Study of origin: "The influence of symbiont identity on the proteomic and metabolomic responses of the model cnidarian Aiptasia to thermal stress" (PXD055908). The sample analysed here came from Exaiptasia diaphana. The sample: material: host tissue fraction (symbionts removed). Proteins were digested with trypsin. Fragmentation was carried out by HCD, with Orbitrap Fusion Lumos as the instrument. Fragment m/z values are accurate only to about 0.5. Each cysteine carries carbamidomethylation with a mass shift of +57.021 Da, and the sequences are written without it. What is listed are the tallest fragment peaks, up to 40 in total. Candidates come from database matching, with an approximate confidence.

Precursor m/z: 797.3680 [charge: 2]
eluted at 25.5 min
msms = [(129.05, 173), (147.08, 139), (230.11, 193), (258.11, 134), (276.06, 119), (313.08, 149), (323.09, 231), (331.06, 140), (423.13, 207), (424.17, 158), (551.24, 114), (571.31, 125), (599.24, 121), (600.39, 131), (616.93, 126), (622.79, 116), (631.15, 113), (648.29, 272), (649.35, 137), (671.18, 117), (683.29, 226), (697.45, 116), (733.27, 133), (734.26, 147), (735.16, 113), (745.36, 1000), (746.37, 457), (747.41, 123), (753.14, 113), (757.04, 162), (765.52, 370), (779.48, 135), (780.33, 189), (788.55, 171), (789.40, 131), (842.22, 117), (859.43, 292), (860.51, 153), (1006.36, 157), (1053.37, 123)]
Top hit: DNTEQM[Oxidation]NPPKFEK (0.99)
Theoretical neutral mass: 1592.7141 Da
Bonds covered: 10 of 12
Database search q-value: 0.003
Measured neutral mass: 1592.721 Da
Order taken from the database: D1-N2, E4-Q5
Ions assigned: y(1) (147.08), y(2) (276.06), y(3) (423.13), y(4) (551.24), y(5) (648.29), y(6) (745.36), y(7) (859.43), y(8) (1006.36), b(2) (230.11), b(3) (331.06), y(1)-H2O (129.05), y(2)-H2O (258.11), b(3)-H2O (313.08), parent-H2O²⁺ (788.55), y(5) iso1 (649.35), y(6) iso1 (746.37), y(7) iso1 (860.51)